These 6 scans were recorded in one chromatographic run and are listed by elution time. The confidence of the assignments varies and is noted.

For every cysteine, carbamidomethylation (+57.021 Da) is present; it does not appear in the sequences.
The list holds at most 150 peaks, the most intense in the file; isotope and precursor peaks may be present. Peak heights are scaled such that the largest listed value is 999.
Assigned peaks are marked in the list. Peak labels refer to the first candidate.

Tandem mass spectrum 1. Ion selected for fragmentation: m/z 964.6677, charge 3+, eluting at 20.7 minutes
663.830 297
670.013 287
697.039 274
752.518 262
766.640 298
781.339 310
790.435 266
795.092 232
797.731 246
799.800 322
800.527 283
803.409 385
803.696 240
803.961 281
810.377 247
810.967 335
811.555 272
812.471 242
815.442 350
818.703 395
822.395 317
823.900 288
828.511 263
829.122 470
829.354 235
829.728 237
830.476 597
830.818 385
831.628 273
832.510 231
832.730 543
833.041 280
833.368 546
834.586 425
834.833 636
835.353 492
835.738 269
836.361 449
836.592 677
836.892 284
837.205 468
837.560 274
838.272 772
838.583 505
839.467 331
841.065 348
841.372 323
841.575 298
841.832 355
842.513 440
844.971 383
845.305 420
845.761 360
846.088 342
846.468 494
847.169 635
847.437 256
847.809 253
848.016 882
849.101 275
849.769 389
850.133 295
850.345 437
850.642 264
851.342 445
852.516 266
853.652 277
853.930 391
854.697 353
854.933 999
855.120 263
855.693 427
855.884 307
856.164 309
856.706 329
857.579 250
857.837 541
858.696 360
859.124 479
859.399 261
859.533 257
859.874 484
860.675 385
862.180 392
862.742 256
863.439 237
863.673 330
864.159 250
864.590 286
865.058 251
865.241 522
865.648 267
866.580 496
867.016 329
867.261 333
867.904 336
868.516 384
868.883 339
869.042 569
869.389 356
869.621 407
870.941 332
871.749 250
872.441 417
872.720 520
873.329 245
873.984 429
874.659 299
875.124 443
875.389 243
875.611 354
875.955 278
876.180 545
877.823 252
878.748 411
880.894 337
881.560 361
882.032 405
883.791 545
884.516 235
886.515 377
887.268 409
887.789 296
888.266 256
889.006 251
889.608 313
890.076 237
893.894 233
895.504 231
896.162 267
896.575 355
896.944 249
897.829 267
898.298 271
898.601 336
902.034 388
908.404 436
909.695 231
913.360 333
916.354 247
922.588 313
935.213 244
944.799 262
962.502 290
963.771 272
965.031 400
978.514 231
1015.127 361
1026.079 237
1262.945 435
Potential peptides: no reliable match

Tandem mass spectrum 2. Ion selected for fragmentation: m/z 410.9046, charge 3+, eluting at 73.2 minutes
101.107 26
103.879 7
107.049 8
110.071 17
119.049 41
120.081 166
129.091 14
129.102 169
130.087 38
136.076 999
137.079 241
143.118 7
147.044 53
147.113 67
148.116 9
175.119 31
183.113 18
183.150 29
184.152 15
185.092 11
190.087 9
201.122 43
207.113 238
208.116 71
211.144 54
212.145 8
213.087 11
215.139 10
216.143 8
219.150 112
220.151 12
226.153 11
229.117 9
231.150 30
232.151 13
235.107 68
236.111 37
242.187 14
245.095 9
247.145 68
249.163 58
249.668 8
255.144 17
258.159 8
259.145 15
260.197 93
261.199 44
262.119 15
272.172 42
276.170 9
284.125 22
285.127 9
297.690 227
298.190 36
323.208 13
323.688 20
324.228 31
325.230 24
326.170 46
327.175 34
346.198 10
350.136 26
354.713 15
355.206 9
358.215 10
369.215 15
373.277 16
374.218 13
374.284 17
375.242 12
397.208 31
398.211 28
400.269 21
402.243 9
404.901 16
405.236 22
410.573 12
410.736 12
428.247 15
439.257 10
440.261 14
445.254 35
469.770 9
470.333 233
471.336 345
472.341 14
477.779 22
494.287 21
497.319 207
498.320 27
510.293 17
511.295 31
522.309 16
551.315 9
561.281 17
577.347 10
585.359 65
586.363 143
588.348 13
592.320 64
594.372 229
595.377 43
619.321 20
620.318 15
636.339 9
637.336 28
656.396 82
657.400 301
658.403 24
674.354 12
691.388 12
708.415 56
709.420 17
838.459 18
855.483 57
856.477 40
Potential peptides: no reliable match
Some peaks fit a peptide that may have been co-isolated: KFVFNPPKPR (3+), giving y1 175.119, y2 272.172, b2 276.170, b3 375.242, y3 400.269, y4 497.319, b4 522.309, y5 594.372, y6 708.415, y7 855.483

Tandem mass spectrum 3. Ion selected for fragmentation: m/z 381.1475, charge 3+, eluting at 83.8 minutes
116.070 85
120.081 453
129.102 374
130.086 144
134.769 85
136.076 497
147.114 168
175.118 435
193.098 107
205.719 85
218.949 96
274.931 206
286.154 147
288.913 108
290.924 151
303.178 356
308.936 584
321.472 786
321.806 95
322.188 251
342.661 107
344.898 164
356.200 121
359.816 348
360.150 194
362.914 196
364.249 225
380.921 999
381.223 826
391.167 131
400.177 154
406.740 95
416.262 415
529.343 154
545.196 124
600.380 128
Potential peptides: no confident match

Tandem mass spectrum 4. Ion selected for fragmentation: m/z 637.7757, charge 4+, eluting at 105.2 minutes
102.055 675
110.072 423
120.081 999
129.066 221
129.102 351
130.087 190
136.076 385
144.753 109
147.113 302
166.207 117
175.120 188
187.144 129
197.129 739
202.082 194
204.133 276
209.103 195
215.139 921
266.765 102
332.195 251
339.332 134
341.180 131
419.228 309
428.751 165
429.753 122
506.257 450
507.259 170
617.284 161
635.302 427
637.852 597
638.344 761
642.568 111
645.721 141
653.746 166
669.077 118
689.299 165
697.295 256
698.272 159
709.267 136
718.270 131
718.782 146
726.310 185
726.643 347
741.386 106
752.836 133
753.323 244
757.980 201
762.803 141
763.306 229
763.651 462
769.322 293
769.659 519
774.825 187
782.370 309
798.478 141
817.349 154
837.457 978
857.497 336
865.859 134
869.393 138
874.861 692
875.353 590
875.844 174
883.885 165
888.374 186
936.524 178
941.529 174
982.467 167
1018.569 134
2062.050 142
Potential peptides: unassigned

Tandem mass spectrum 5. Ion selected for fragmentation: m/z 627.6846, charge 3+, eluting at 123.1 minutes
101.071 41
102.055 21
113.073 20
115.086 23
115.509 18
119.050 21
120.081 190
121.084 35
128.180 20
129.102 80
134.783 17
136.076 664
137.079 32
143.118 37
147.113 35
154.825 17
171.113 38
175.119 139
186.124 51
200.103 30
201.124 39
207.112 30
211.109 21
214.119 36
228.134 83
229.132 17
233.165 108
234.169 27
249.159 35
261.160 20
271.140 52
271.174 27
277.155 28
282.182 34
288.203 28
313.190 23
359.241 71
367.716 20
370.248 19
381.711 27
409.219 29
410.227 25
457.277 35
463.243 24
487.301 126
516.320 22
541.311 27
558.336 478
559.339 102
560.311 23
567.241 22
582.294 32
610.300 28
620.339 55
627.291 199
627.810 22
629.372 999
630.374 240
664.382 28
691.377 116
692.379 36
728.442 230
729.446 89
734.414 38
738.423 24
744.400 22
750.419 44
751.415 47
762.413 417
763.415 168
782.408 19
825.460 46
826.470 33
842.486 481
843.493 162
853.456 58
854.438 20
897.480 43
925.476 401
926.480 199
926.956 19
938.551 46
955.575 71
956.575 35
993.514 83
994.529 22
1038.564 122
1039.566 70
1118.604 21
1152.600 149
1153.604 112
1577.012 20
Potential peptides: no confident match
Some peaks fit a peptide that may have been co-isolated: KAGISYAAYLNVAAQAIR (3+), giving y1 175.119, y2 288.203, y3 359.241, b4 370.248, b5 457.277, y4 487.301, y5 558.336, b6 620.339, y6 629.372, b7 691.377, y7 728.442, b8 762.413, y8 842.486, b9 925.476, b10 1038.564, b11 1152.600

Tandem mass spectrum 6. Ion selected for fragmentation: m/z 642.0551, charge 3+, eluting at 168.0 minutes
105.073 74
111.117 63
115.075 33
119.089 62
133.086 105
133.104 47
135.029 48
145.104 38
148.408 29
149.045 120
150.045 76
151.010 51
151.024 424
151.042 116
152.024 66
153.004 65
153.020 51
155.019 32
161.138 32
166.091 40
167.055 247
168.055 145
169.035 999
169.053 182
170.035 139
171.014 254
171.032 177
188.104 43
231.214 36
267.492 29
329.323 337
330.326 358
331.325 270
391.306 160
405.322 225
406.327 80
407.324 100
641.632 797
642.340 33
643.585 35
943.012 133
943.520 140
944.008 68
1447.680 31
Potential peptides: unassigned

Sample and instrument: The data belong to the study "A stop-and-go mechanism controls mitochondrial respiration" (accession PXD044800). This one is from Saccharomyces cerevisiae. The study asks how assembly of respiratory complex IV and ATP synthase (complex V) is coordinated in yeast mitochondria, identifying the protein Mra1 as a brake on complex IV assembly. Mitochondria from wild-type and knockout yeast were analysed by complexome profiling (blue-native gel slices) and by differential label-free proteomics of triplicate mitochondrial preparations. Conditions of this sample: material: mitochondria. Proteolytic enzyme: trypsin. Spectrometer: Orbitrap Exploris 480.